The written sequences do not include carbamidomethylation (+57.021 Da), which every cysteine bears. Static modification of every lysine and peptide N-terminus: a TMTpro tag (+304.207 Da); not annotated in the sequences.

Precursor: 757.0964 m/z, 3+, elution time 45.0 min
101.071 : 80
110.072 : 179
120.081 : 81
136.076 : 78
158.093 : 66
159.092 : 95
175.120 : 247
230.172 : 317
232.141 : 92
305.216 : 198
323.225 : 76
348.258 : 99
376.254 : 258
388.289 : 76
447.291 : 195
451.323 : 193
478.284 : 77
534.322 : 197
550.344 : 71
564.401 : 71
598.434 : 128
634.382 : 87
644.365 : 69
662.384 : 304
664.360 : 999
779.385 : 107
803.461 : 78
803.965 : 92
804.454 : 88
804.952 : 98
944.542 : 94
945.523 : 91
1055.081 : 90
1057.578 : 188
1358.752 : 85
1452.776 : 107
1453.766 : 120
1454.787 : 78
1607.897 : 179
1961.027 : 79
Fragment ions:
- y1 +R, 175.12
- y2 +G, 232.14
- y4 +FV, 478.28
- y5 +W, 664.36
- y6 +D, 779.39
- y11, 1607.90
- y11++, 804.45
- b1 +A, 376.25
- b2 +A, 447.29
- b3 +S, 534.32
- b4 +Q, 662.38
- b10++, 803.46
- y1-NH3, 158.09
- b4-H2O, 644.37
- a1, 348.26
- internal PGELKD, 944.54
- imm. Q, 101.07
- imm. F, 120.08
- imm. W, 159.09
- whole tag, 305.22
- b10++ 13C, 803.97
- y11++ 13C, 804.95
Candidate peptides:
- AASQPGELKDWFVGR	confident, 99%
Calculated mass: 2268.2512 Da | Bond coverage: 9 of 14 | Residues the ladder does not order: P5-K9, F12-V13

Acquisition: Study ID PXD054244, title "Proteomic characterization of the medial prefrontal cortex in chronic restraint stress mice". This one is from Mus musculus. Experimental condition: material: medial prefrontal cortex. For digestion, trypsin was used. Instrument = Orbitrap Fusion Lumos.